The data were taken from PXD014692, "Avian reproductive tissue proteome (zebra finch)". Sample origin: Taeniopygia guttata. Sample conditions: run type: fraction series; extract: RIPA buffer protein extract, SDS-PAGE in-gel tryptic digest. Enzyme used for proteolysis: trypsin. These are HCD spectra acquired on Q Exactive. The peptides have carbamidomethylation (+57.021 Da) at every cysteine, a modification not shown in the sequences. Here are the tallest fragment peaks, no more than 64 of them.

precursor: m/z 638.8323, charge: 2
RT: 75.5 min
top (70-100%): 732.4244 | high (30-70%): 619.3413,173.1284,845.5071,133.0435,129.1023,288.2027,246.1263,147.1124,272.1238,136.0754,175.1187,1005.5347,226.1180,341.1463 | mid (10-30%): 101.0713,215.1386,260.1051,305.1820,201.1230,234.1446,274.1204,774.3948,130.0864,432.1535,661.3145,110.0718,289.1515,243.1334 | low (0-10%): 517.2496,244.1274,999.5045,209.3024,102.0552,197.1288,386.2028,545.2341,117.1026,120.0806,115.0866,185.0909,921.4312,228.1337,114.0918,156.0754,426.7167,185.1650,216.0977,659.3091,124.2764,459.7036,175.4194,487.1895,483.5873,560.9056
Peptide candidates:
- GDVCIITNVASK: 0.99
PTMs: only the fixed ones | Molecular formula: C53H93N15O19S | Theoretical neutral mass: 1275.6493 Da | Explained intensity: 45% | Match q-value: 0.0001 | Order not shown by the fragments: G1-V3, T7-V9
Annotated peaks:
  147.1124 y1
  234.1446 y2
  305.1820 y3
  619.3413 y6
  732.4244 y7
  845.5071 y8
  1005.5347 y9
  272.1238 b3
  432.1535 b4
  545.2341 b5
  129.1023 y1-18
  130.0864 y1-17
  244.1274 a3
  386.2028 int TNVA
  133.0435 immonium C(cam)